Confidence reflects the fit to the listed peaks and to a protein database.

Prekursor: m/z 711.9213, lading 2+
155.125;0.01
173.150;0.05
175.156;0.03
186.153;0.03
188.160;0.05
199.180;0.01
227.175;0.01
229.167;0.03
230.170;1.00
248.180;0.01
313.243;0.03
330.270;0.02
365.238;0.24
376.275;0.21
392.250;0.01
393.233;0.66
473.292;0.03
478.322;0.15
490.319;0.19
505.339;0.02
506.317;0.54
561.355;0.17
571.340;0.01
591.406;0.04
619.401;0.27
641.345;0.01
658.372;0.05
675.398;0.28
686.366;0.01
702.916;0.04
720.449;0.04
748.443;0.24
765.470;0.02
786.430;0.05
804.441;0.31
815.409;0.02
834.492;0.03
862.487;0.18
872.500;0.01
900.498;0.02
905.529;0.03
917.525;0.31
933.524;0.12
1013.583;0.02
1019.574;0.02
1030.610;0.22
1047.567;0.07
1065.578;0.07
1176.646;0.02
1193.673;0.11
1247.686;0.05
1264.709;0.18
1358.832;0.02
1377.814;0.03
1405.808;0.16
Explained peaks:
y1+ 376.275
y2+ 490.319
y3+ 561.355
y4+ 675.398
y5+ 804.441
y6+ 917.525
y7+ 1030.610
b1+ 393.233
b2+ 506.317
b3+ 619.401
b4+ 748.443
b5+ 862.487
b6+ 933.524
b7+ 1047.567
y2-NH3+ 473.292
y4-NH3+ 658.372
y5-H2O+ 786.430
y6-NH3+ 900.498
y7-NH3+ 1013.583
a1+ 365.238
a2+ 478.322
a3+ 591.406
a4+ 720.449
a5+ 834.492
a6+ 905.529
a7+ 1019.574
parent-H2O++ 702.916
int(II-CO) 199.180
int(II) 227.175
intact tag 230.170
First choice: [TMT6plex]-YIIENANK[TMT6plex]
Confidence: 0.99
Other possibilities: none in contention
PTMs: a TMT 6/10/11-plex tag on the N-terminus and a TMT 6/10/11-plex tag on K8
Monoisotopic mass: 1421.8284 Da
Matched intensity: 85%
Neutral mass: 1421.828 Da
Order taken from the database: none

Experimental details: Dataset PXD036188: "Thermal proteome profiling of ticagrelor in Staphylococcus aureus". Sample from Staphylococcus aureus. The sample: tmt mix: ticagrelor doses and temperatures (2D thermal proteome profiling). Digested with trypsin. The instrument was Q Exactive.